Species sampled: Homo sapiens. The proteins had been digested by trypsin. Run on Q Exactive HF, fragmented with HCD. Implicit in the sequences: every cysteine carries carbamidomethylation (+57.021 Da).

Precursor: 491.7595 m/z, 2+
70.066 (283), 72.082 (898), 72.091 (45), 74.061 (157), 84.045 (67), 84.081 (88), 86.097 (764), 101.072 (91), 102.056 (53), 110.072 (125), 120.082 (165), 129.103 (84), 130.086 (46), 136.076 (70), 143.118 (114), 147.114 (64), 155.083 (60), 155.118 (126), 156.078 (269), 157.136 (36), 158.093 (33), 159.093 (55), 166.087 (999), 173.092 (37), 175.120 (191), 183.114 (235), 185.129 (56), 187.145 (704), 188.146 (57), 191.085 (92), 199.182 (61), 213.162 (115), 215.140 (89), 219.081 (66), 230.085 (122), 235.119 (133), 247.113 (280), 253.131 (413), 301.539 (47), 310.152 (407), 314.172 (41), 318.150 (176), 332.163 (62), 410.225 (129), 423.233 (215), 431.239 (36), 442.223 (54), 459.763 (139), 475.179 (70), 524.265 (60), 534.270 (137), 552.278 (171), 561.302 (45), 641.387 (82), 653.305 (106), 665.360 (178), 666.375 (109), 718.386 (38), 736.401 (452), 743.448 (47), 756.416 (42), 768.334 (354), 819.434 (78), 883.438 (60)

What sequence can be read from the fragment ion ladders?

Precursor record: m/z 491.7595 | charge 2+ | neutral mass 981.504 Da.

y ladder (C-terminus first), start = water + proton (19.018):
y1 156.078: +137.060 = H
y2 253.131: +97.053 = P
y3 310.152: +57.021 = G
y4 423.233: +113.081 = L/I
y5 552.278: +129.045 = E
y6 665.360: +113.082 = L/I
y7 736.401: +71.041 = A
y8 883.438: +147.037 = M(+15.99)
Intact peptide (MH+) less the final y ion: 99.07 = V

Here is the b series, read from the N-terminus and starting from a proton (1.007):
b2 247.113: +246.106 = maybe M(+15.99) + V; order not shown
b3 318.150: +71.037 = A
b4 431.239: +113.089 = L/I

Matched peptide: VM[Oxidation]ALELGPH. Calculated mass: 981.495 Da. These steps cannot tell L from I.

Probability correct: 99%
Annotated peaks:
156.078	y1
253.131	y2
310.152	y3
423.233	y4
552.278	y5
665.360	y6
736.401	y7
883.438	y8
442.223	y8(2+)
247.113	b2
318.150	b3
431.239	b4
235.119	y2-H2O
534.270	y5-H2O
718.386	y7-H2O
819.434	y8-CH4SO
410.225	y8-CH4SO(2+)
183.114	b2-CH4SO
155.083	int GP
185.129	int AL
191.085	int M[Oxidation]A-CO
219.081	int M[Oxidation]A
314.172	int ALE
332.163	int M[Oxidation]AL
70.066	imm. P
72.082	imm. V
84.045	imm. E-H2O
86.097	imm. L/I
102.056	imm. E
110.072	imm. H